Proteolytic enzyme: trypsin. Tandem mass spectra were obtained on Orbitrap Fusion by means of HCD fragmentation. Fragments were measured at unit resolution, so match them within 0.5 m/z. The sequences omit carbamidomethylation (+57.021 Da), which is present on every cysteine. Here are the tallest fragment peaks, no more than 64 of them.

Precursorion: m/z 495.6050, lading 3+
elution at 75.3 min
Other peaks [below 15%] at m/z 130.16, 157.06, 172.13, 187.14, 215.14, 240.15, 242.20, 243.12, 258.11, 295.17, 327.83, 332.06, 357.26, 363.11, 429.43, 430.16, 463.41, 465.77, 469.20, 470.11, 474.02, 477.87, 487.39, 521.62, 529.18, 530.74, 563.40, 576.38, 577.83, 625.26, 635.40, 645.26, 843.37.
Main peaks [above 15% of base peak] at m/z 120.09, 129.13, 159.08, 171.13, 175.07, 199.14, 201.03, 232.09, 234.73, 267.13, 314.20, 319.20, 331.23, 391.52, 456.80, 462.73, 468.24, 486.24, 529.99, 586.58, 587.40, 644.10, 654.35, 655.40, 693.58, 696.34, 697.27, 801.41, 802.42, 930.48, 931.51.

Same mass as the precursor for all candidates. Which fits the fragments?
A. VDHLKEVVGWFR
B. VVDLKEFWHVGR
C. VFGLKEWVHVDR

The answer is B, VVDLKEFWHVGR. Series b and y, matched ions: 5 for A, 17 for B and 4 for C.

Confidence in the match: 99%
Fragment annotation: Imm-F (120.09), y1-H2O (157.06), Imm-W (159.08), a2 (171.13), y1 (175.07), b2 (199.14), y2-NH3 (215.14), y2 (232.09), y4^2 (234.73), b3 (314.20), y5^2 (327.83), y3 (331.23), y9^3 (391.52), y11^3 (462.73), y7^2 (465.77), y4 (468.24), y4+i (469.20), y8^2 (529.99), y9^2 (586.58), y10^2 (644.10), y5 (654.35), y5+i (655.40), y11^2 (693.58), y6 (801.41), y7 (930.48)